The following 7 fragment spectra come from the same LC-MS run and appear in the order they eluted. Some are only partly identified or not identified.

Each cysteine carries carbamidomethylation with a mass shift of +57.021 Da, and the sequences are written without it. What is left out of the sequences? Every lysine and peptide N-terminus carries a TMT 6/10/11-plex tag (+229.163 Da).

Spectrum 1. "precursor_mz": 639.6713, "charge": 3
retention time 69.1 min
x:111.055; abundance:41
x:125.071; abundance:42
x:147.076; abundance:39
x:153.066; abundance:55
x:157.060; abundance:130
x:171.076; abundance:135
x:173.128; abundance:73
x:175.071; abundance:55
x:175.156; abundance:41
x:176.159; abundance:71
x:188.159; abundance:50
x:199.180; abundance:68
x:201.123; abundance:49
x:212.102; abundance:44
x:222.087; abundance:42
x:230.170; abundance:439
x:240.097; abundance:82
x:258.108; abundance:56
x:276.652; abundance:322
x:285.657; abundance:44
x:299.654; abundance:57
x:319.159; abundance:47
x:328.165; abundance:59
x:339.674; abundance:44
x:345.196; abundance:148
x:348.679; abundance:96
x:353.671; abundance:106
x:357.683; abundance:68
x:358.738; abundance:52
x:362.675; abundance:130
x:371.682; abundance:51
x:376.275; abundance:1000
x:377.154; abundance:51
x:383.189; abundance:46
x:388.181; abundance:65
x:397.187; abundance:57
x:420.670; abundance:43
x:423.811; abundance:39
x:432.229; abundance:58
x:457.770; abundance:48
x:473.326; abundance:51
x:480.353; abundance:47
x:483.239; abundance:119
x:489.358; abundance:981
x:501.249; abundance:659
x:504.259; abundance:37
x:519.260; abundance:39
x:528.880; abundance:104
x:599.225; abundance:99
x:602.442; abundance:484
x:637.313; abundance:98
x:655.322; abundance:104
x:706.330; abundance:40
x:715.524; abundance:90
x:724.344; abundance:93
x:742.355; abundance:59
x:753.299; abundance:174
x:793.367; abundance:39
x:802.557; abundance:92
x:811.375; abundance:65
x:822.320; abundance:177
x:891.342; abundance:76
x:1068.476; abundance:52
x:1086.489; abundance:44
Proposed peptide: DSS[+79.9663]PGSSSTSLLIK
Probability correct: 98%
Fragment ions: {"y1": 376.28, "y2": 489.36, "b3-H3PO4": 501.25, "y3": 602.44, "whole tag": 230.17, "b6-H2O": 822.32, "b5": 753.30, "b1": 345.20, "internal-SS-H2O": 157.06, "b5-H3PO4": 655.32, "b3": 599.23, "y5": 802.56, "y4": 715.52, "internal-SL-CO": 173.13, "b6-H3PO4": 742.36, "b2": 432.23, "internal-SS": 175.07, "internal-SL": 201.12, "internal-SS-CO": 147.08}

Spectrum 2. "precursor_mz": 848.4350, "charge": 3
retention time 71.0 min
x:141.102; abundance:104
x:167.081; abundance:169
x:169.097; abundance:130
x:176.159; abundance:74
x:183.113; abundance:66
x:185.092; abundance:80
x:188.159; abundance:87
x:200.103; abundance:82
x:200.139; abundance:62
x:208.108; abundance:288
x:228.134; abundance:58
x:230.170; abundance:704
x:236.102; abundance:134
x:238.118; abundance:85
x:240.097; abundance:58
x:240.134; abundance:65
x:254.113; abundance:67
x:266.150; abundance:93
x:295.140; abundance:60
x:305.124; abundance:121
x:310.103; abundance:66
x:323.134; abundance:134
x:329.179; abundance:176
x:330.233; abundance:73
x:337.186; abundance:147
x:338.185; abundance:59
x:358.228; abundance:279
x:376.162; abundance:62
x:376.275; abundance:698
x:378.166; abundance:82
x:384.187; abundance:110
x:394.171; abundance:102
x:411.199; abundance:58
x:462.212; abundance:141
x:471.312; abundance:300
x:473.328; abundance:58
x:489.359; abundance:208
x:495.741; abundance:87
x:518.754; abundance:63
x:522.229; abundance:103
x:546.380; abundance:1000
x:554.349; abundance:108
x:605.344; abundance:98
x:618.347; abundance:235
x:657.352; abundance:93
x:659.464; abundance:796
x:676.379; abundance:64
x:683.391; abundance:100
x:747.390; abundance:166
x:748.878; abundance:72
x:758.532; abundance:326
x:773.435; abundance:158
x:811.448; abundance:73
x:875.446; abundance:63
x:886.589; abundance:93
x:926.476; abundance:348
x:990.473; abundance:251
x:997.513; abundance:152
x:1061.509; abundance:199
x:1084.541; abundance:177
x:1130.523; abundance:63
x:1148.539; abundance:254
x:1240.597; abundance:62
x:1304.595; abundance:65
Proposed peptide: QLM[+15.9949]EQDASSS[+79.9663]PSAQVIGLK
Probability correct: 75%
Runners-up: QLM[+15.9949]EQDASS[+79.9663]SPSAQVIGLK (prob. 10%); QLM[+15.9949]EQDASSSPS[+79.9663]AQVIGLK (prob. 10%)
Fragment ions for the first candidate: {"y3": 546.38, "y4": 659.46, "whole tag": 230.17, "y1": 376.28, "b6-CH4SO": 926.48, "y5": 758.53, "b2": 471.31, "b1": 358.23, "b8": 1148.54, "b6": 990.47, "b3": 618.35, "y2": 489.36, "b7": 1061.51, "b8-CH4SO": 1084.54, "internal-PS-H2O": 167.08, "b4": 747.39, "b7-CH4SO": 997.51, "internal-PSAQ": 384.19, "b3-CH4SO": 554.35, "b4-CH4SO": 683.39, "y6": 886.59, "internal-AQ": 200.10, "internal-PS": 185.09, "b5-CH4SO": 811.45, "y4 2+": 330.23, "b10-H3PO4": 1304.60, "b8-H2O": 1130.52, "b5": 875.45, "internal-QV-CO": 200.14, "internal-QV": 228.13}

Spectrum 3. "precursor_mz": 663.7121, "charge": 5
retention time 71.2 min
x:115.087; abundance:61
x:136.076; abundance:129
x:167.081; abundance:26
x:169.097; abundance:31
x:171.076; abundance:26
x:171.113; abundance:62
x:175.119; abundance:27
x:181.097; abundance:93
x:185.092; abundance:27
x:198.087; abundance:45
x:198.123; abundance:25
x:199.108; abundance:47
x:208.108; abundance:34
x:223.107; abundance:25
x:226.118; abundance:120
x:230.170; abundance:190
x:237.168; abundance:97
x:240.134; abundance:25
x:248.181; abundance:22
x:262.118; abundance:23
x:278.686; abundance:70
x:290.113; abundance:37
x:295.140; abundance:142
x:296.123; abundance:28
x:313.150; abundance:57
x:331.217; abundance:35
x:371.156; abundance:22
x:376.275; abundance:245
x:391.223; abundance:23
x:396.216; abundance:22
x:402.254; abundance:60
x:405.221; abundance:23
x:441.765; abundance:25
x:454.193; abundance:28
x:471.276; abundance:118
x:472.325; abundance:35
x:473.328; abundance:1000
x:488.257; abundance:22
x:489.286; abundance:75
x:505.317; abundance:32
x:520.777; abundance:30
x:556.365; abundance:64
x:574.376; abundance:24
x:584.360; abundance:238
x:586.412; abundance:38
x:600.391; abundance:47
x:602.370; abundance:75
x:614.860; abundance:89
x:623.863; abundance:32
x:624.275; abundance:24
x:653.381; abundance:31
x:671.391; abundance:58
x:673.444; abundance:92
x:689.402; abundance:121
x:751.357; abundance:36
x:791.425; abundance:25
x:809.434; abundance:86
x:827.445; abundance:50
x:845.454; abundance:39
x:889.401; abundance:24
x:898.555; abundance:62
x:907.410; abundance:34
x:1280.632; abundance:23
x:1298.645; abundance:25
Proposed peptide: TASISSS[+79.9663]PSEGT[+79.9663]PTVGSYGCTPQSLPK
Probability correct: 20%
Runners-up: TASISSS[+79.9663]PSEGTPTVGSYGCT[+79.9663]PQSLPK (prob. 15%); TASISS[+79.9663]SPSEGT[+79.9663]PTVGSYGCTPQSLPK (prob. 5%); TASISS[+79.9663]SPSEGTPTVGSYGCT[+79.9663]PQSLPK (prob. 5%); anything else (prob. 55%)
Fragment ions for the first candidate: {"y2": 473.33, "y1": 376.28, "b4-H2O": 584.36, "whole tag": 230.17, "internal-PQS-H2O": 295.14, "Y immonium": 136.08, "b5": 689.40, "internal-PQ": 226.12, "b3-H2O": 471.28, "y2 2+": 237.17, "internal-PT-H2O": 181.10, "y4": 673.44, "b4": 602.37, "b3": 489.29, "y6": 898.56, "internal-PT-CO": 171.11, "b2": 402.25, "b5-H2O": 671.39, "internal-PQS": 313.15, "internal-PT": 199.11, "b7-H3PO4": 845.45, "y3": 586.41, "b1": 331.22, "internal-PS": 185.09, "internal-PS-H2O": 167.08, "internal-PQ-CO": 198.12, "a4": 574.38, "internal-PSEG": 371.16}

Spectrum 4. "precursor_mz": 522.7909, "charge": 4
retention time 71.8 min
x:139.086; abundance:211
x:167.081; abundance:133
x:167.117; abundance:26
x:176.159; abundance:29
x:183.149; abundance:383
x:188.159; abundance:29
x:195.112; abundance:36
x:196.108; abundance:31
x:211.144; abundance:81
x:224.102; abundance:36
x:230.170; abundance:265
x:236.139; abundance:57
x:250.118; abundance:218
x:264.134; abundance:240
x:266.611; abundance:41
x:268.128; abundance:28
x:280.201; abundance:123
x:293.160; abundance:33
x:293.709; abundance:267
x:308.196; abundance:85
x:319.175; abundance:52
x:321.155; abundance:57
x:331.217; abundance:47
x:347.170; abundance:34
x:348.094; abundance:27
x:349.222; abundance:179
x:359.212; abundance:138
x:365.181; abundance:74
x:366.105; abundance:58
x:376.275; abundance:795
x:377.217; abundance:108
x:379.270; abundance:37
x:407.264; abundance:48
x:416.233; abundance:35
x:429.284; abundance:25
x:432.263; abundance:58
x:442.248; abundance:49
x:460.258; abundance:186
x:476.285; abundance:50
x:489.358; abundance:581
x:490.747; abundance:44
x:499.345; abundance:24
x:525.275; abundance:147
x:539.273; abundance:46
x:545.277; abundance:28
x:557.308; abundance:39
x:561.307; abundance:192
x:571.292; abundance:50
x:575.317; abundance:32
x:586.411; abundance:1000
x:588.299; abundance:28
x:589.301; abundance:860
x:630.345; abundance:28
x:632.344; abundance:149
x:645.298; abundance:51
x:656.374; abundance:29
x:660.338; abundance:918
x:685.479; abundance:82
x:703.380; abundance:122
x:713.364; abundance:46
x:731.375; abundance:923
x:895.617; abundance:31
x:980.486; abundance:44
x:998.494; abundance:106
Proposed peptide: ETEAAPTS[+79.9663]PPIVPLK
Probability correct: 75%
Runners-up: ETEAAPT[+79.9663]SPPIVPLK (prob. 25%)
Fragment ions for the first candidate: {"y3": 586.41, "b5": 731.38, "b4": 660.34, "b3": 589.30, "y1": 376.28, "y2": 489.36, "internal-PI-CO": 183.15, "y3 2+": 293.71, "whole tag": 230.17, "a3": 561.31, "b2": 460.26, "a4": 632.34, "b1": 359.21, "a5": 703.38, "b8-H3PO4": 998.49, "internal-PPI": 308.20, "y4": 685.48, "internal-PI": 211.14, "internal-PTS[+79.9663]": 366.11, "a2": 432.26, "b3-H2O": 571.29, "b2-H2O": 442.25, "internal-PPIV": 407.26, "a1": 331.22, "b5-H2O": 713.36, "internal-PP": 195.11, "y6": 895.62, "internal-PTS[+79.9663]-H2O": 348.09, "internal-PP-CO": 167.12}

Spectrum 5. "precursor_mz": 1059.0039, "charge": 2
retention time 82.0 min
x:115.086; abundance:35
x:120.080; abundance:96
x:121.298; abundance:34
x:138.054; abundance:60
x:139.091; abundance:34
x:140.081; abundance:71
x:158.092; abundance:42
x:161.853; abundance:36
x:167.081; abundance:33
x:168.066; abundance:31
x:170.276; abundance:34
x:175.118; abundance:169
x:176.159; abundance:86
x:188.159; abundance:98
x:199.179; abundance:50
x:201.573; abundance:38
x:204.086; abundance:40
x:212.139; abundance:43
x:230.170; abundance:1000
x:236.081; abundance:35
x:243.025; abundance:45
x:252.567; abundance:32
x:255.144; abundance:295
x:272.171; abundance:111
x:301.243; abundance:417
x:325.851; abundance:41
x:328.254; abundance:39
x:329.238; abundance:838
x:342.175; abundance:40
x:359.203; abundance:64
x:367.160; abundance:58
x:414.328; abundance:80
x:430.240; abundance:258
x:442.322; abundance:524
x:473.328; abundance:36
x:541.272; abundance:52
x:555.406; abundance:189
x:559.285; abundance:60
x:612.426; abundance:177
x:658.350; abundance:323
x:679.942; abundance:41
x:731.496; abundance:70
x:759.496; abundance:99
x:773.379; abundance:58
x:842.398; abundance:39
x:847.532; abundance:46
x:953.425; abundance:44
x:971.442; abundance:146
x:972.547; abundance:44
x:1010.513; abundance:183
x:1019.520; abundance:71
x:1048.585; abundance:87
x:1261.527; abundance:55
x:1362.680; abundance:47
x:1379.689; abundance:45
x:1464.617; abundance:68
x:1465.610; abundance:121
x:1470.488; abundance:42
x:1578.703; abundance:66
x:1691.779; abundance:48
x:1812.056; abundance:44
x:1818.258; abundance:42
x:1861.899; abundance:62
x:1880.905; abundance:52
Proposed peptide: VLLGFSSDES[+79.9663]DVEASPR
Probability correct: 98%
Fragment ions: {"whole tag": 230.17, "b1": 329.24, "b2": 442.32, "a1": 301.24, "y6": 658.35, "y2-NH3": 255.14, "y4": 430.24, "b3": 555.41, "b4": 612.43, "y1": 175.12, "y9-H3PO4": 971.44, "y2": 272.17, "b5": 759.50, "F immonium": 120.08, "b8": 1048.59, "a2": 414.33, "a5": 731.50, "y14-H3PO4": 1464.62, "y3": 359.20, "y5": 559.29, "y7": 773.38, "y5-H2O": 541.27, "y1-NH3": 158.09, "y3-NH3": 342.18, "y8-H3PO4": 842.40}

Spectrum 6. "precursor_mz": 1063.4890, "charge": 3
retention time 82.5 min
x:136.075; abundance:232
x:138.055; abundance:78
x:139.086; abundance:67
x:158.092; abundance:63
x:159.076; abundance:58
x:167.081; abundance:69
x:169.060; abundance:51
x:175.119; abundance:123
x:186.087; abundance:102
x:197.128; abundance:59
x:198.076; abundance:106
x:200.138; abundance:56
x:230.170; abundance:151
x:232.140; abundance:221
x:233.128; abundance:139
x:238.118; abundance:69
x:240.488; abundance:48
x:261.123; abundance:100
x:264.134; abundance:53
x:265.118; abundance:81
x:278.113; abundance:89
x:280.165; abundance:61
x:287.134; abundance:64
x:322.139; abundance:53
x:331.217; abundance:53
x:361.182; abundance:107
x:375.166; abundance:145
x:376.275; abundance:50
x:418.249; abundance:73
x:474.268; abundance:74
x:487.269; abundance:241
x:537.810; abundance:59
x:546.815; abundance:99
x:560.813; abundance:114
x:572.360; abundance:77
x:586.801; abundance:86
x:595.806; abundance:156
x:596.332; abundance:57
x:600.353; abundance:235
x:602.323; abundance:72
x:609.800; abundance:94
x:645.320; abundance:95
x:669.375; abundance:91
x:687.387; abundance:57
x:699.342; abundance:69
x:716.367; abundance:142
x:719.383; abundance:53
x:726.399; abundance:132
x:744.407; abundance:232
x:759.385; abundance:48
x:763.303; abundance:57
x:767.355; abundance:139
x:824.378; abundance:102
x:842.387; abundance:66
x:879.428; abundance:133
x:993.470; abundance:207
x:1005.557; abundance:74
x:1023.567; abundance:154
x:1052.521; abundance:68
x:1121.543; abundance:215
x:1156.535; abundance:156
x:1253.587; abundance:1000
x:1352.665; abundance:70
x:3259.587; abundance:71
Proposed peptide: TSS[+79.9663]ISGPLS[+79.9663]PAYTGQVPYNYNQLEGR
Probability correct: 95%
Fragment ions: {"y10": 1253.59, "b3-H3PO4": 487.27, "b4-H3PO4": 600.35, "b6-H3PO4": 744.41, "Y immonium": 136.08, "y2": 232.14, "b9-H3PO4": 1121.54, "y8": 993.47, "y9": 1156.54, "whole tag": 230.17, "internal-PYN": 375.17, "y6": 716.37, "b5-H2O": 767.36, "internal-PY-CO": 233.13, "y7": 879.43, "y1": 175.12, "y3": 361.18, "internal-GQ": 186.09, "b6-H2O": 824.38, "internal-PY": 261.12, "internal-YN": 278.11, "internal-YT": 265.12, "y4": 474.27, "b2": 418.25, "y5": 602.32, "y11": 1352.67, "y6-NH3": 699.34, "b8": 1052.52, "b6": 842.39, "internal-TGQ": 287.13, "y1-NH3": 158.09, "internal-VP": 197.13, "internal-TG": 159.08, "b5-H3PO4": 687.39, "b1": 331.22, "internal-YTG": 322.14}

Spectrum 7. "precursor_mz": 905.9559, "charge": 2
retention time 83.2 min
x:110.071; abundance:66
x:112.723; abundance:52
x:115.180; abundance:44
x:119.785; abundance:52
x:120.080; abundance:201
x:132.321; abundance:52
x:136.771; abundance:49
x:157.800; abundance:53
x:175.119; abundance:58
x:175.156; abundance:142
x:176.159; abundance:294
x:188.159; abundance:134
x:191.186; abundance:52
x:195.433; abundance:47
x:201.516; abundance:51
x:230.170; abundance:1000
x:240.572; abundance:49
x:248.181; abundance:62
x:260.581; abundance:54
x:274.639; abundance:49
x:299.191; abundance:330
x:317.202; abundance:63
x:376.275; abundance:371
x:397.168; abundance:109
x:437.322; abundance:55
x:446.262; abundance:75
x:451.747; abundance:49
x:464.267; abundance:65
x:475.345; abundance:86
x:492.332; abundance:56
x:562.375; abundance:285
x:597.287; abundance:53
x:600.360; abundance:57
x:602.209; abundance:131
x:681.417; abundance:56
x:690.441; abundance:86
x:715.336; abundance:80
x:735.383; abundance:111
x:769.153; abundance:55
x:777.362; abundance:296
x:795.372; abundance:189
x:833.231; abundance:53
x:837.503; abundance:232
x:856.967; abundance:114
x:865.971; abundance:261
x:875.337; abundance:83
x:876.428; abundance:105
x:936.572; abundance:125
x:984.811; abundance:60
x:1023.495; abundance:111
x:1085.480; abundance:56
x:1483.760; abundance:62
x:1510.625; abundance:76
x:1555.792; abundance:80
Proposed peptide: S[+79.9663]FSEDVFQSVK
Probability correct: 60%
Runners-up: SFS[+79.9663]EDVFQSVK (prob. 40%)
Fragment ions for the first candidate: {"whole tag": 230.17, "y1": 376.28, "b5-H3PO4": 777.36, "y3": 562.38, "y5": 837.50, "F immonium": 120.08, "y6": 936.57, "parent-H3PO4 2+": 856.97, "b7-H3PO4": 1023.50, "b1": 397.17, "b6-H3PO4": 876.43, "y4": 690.44, "y2": 475.35, "b5": 875.34, "b2-H3PO4": 446.26}

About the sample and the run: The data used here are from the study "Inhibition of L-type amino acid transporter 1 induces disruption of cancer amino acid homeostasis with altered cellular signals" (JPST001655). Species: Homo sapiens. The sample: material: biliary tract cancer cells; strain: KKU-213; time: 30 min; extract: Fe(III)-IMAC phosphopeptide enrichment. Digestion was done with trypsin. The instrument in this experiment was Q Exactive.